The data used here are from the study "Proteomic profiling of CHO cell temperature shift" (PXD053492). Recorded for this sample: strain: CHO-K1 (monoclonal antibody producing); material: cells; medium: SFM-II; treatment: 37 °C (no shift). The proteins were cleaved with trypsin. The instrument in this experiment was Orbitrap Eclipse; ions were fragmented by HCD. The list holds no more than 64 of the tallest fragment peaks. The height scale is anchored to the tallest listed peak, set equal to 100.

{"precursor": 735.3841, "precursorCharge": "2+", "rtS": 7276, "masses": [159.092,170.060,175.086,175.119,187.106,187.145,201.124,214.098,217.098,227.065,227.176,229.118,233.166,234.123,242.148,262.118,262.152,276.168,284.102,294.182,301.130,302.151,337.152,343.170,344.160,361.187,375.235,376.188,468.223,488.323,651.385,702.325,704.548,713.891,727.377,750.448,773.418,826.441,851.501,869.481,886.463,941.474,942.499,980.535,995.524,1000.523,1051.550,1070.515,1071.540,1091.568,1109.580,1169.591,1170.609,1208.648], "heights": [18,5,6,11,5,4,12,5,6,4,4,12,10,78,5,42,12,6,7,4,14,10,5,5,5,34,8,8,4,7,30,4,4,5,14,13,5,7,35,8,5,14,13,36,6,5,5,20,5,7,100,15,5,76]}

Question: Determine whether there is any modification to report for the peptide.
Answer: Modifications to report: none.

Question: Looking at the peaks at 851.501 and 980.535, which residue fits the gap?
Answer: The match is glutamate (E): gap 129.034, residue mass 129.043.

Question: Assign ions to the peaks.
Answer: 175.119 [y1] | 201.124 [TV internal] | 227.176 [LL internal] | 229.118 [VE internal] | 234.123 [a2] | 262.118 [b2] | 262.152 [y2] | 343.170 [b3-H2O] | 344.160 [b3-NH3] | 361.187 [b3] | 375.235 [y3] | 376.188 [FVE internal] | 488.323 [y4] | 651.385 [y5] | 750.448 [y6] | 851.501 [y7] | 980.535 [y8] | 1091.568 [y9-H2O] | 1109.580 [y9] | 1208.648 [y10]

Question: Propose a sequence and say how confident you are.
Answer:
- NFVEETVYLLSR (near certain)

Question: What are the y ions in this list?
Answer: y1, y2, y3, y4, y5, y6, y7, y8, y9 and y10.

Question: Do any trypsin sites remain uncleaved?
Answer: No, none.